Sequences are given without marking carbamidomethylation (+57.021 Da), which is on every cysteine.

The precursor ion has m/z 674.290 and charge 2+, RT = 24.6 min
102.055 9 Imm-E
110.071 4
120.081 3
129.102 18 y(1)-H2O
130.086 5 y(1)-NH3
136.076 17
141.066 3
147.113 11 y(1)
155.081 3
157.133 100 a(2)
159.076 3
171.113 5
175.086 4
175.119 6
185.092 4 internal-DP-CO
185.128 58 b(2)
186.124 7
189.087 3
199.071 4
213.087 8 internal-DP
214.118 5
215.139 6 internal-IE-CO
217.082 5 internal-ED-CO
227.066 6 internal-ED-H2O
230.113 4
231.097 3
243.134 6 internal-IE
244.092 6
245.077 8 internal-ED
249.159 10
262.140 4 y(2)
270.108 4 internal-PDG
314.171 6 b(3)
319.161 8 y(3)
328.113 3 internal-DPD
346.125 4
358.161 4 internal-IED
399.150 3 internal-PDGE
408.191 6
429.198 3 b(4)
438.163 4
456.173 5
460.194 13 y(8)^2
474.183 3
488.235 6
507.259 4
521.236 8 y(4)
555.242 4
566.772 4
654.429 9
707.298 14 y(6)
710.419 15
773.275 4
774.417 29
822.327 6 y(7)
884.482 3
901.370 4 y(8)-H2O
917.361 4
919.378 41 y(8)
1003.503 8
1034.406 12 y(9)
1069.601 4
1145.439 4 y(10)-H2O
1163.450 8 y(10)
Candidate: AIEDPDGEW[Oxidation]GDK (probable)
Mods: oxidation on W9 | Molecular formula: C57H82N14O24 | Calculated monoisotopic mass: 1346.5626 Da | Neutral mass: 1346.565 Da | Order not shown by the fragments: A1-I2, G7-E8

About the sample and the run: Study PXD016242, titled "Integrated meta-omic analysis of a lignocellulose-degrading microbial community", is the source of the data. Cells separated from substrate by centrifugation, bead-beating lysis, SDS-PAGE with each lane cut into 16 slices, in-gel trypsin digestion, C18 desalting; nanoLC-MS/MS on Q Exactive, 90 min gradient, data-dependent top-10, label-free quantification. Peptides were produced with trypsin as the protease. Which instrument and fragmentation? Q Exactive and HCD.